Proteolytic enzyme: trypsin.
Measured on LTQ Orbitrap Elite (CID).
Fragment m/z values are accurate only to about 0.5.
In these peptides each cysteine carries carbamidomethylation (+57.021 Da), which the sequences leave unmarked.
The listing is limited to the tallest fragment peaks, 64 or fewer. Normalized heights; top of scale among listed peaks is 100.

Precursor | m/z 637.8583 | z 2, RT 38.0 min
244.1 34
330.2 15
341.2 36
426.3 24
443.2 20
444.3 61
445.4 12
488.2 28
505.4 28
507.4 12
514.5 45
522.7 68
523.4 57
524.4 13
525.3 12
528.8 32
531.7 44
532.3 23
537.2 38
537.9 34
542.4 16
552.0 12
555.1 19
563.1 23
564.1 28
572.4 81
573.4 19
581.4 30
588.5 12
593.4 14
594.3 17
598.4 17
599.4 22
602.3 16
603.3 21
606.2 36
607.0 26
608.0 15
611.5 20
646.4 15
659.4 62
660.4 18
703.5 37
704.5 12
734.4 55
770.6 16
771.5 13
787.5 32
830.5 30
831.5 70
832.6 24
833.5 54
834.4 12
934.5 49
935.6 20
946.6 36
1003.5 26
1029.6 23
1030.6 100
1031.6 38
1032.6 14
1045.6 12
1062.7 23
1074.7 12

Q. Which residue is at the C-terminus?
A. Leucine or isoleucine, L/I.

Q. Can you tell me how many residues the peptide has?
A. Residue count: 11.

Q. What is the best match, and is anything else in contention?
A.
1. IVQFQSKPNTI (0.99)

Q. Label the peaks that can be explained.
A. 330.2 (y3-17 or y6(2+)), 341.2 (b3), 426.3 (y4-18), 444.3 (y4), 445.4 (y4 13C), 488.2 (b4), 572.4 (y5), 573.4 (y5 13C), 581.4 (y10(2+)), 598.4 (b5-18), 599.4 (b5-17), 659.4 (y6), 660.4 (y6 13C), 703.5 (b6), 704.5 (b6 13C), 787.5 (y7), 831.5 (b7), 832.6 (b7 13C), 934.5 (y8), 935.6 (y8 13C), 1045.6 (y9-17), 1062.7 (y9)

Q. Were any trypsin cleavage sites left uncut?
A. No missed cleavages.

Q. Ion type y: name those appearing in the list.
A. y4, y5, y6, y7, y8, y9 and y10.